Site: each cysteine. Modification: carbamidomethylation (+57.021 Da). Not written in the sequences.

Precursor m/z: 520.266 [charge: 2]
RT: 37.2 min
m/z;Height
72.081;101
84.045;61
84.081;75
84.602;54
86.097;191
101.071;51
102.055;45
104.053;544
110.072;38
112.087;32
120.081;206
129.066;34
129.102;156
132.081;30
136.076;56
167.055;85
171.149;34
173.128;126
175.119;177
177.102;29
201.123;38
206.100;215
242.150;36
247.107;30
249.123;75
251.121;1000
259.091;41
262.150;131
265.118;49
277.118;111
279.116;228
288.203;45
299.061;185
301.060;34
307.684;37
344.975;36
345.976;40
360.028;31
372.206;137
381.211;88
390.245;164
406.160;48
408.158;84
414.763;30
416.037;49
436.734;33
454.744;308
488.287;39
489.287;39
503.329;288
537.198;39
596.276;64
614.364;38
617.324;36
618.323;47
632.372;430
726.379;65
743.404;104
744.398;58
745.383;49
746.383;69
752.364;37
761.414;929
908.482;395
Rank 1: MFEELKSR
Confidence: 99%
Runners-up: n/a
Chemical formula: C45H74N12O14S
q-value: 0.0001
From protein: Tetranectin (CLEC3B, P05452)
Protein positions: 43-50
Organism: Homo sapiens
Stretches of unproven order: none
Explained peaks: imm(E-H2O) at 84.045 | imm(K-NH3) at 84.081 | imm(L/I) at 86.097 | imm(E) at 102.055 | imm(M) at 104.053 | imm(R-NH3) at 112.087 | imm(F) at 120.081 | y1 at 175.119 | internal FE-CO at 249.123 | a2 at 251.121 | internal EE at 259.091 | y2 at 262.150 | internal FE at 277.118 | b2 at 279.116 | y5-H2O^2 at 307.684 | y6-H2O^2 at 372.206 | y6^2 at 381.211 | y3 at 390.245 | internal FEE at 406.160 | b3 at 408.158 | y7^2 at 454.744 | y4 at 503.329 | b4 at 537.198 | y5-H2O at 614.364 | y5 at 632.372 | y6-H2O at 743.404 | y6 at 761.414 | y7 at 908.482

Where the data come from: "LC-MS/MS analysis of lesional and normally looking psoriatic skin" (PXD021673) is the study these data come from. Derived from Homo sapiens. The sample: material: healthy skin; clinical group: healthy volunteer. The digestion used trypsin. The peptide ions were fragmented by HCD; the mass spectrometer was Q Exactive.